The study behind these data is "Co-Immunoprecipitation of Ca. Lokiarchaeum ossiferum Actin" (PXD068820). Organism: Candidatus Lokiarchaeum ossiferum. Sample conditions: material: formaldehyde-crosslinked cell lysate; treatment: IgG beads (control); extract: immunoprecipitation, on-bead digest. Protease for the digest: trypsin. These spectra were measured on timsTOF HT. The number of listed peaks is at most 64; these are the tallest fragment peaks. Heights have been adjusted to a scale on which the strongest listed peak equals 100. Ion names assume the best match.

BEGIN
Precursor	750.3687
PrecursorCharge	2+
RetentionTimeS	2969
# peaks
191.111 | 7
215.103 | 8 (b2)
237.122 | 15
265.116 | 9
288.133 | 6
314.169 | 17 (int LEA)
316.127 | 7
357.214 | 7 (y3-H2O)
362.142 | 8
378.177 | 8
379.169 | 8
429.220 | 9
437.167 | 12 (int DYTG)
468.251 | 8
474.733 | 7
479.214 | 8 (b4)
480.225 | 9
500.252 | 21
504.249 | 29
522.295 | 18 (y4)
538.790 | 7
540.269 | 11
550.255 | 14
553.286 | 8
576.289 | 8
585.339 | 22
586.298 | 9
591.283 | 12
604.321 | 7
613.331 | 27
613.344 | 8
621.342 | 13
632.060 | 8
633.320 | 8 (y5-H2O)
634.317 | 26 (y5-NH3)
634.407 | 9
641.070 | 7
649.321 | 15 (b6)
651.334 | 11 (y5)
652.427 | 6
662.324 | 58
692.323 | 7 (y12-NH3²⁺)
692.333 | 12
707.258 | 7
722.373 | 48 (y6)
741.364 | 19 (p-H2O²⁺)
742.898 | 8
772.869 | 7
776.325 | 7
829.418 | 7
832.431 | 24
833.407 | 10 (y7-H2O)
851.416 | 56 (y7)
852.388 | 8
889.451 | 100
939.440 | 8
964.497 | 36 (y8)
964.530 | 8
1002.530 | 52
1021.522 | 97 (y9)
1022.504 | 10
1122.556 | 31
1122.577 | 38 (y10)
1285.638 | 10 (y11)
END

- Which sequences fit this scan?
  VDYTGLEAEFEVK 99%

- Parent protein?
  dolichyl-phosphooligosaccharide-protein glycotransferase (NEF87_003538, A0ABY6HV96), residues 726 to 738.

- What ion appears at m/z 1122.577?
  The peak at m/z 1122.577 is y10: the last 10 residues (TGLEAEFEVK), charge 1+.